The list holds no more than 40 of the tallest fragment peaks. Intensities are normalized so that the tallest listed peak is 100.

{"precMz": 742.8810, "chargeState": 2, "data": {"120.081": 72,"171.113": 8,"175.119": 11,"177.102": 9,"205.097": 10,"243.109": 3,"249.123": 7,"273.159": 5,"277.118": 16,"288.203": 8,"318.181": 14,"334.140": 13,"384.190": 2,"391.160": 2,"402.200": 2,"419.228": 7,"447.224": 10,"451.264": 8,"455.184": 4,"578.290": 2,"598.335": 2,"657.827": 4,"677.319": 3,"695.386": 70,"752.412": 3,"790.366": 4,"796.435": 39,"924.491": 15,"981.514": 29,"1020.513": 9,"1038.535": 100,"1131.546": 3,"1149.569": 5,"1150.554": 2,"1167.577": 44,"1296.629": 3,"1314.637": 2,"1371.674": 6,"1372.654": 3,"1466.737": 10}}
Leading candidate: LGFEGGQTPFYIR (prob. 99%)
Modifications: none
Molecular formula: C70H101N17O19
Precursor mass error: +1.0 ppm
Share of listed intensity explained: 92%
Cleavages seen: 12 of 12
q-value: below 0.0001
Protein's organism: Homo sapiens
Fragment ions: 175.119 is y(1) +R, 288.203 is y(2) +I, 451.264 is y(3) +Y, 598.335 is y(4) +F, 695.386 is y(5) +P, 796.435 is y(6) +T, 924.491 is y(7) +Q, 981.514 is y(8) +G, 1038.535 is y(9) +G, 1167.577 is y(10) +E, 1314.637 is y(11) +F, 657.827 is y(11)++, 1371.674 is y(12) +G, 171.113 is b(2) +LG, 318.181 is b(3) +F, 447.224 is b(4) +E, 790.366 is b(8), 1149.569 is y(10)-H2O, 1150.554 is y(10)-NH3, 1296.629 is y(11)-H2O, 419.228 is a(4), 177.102 is int(GF-CO), 205.097 is int(GF), 243.109 is int(GGQ), 249.123 is int(FE-CO), 277.118 is int(FE), 334.140 is int(GFE), 384.190 is int(GQTP), 391.160 is int(GFEG), 120.081 is imm. F

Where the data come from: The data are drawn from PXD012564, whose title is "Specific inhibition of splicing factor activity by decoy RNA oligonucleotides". Derived from Homo sapiens. Experimental condition: strain: HEK293; material: nuclear extract; extract: biotinylated RNA oligonucleotide pull-down. Enzymatic digestion was performed using trypsin. Mass spectrometer: Q Exactive. Multiply charged fragments may be listed at their singly charged m/z, since the data were charge-deconvoluted.